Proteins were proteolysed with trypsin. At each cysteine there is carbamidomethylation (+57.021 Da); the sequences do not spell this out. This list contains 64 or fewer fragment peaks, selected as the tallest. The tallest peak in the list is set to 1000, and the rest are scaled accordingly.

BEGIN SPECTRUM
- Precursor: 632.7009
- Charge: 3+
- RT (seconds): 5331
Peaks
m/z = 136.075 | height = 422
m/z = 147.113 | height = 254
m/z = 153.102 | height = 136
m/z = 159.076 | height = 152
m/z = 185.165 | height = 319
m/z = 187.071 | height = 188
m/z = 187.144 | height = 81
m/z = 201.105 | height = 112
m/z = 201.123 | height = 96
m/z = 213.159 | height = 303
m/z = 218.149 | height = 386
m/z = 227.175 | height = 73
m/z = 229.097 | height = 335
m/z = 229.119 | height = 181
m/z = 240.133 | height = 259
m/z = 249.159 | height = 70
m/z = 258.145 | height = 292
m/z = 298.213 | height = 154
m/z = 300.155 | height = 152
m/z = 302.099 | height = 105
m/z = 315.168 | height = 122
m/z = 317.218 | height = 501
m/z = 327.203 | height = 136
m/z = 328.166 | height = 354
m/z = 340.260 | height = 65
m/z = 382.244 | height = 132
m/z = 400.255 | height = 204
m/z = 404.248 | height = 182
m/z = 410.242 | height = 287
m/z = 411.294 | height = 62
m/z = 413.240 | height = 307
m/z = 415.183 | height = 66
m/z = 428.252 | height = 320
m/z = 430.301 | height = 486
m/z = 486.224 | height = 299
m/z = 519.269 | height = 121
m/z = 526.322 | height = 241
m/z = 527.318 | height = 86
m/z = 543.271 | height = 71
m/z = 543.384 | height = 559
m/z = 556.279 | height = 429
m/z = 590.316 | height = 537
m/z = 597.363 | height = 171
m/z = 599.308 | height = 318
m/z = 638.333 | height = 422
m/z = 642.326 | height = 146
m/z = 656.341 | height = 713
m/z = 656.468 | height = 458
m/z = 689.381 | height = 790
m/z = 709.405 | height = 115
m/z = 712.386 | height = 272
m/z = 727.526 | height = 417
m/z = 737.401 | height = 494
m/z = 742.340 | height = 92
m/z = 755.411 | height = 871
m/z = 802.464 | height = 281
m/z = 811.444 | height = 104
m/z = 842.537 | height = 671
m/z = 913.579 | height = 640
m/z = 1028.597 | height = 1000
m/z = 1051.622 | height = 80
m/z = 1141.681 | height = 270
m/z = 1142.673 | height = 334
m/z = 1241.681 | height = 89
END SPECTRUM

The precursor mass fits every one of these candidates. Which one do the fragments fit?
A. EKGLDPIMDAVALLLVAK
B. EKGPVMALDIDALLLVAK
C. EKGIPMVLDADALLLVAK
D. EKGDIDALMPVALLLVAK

Option C, EKGIPMVLDADALLLVAK.

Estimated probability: 99%
Assigned peaks: y1 = 147.113, DA-CO internal = 159.076, DA internal = 187.071, y2-NH3 = 201.123, y2 = 218.149, LL internal = 227.175, LD internal = 229.119, b2-H2O = 240.133, b2 = 258.145, ALL internal = 298.213, LDA internal = 300.155, DAD internal = 302.099, b3 = 315.168, y3 = 317.218, PMV internal = 328.166, LLL internal = 340.260, a4 = 400.255, b4-H2O = 410.242, ALLL internal = 411.294, LDAD internal = 415.183, b4 = 428.252, y4 = 430.301, b10-NH3++ = 519.269, y5 = 543.384, PMVLD internal = 556.279, b6-H2O = 638.333, b6 = 656.341, y6 = 656.468, b7-H2O = 737.401, b7 = 755.411, y8 = 842.537, y9 = 913.579, y10 = 1028.597, y11 = 1141.681
Probably co-isolated: VLAEYLANGYLVADSGLK [z=3] - b2 = 213.159, y4 = 404.248, b4 = 413.240, y6 = 590.316, y7 = 689.381, y8 = 802.464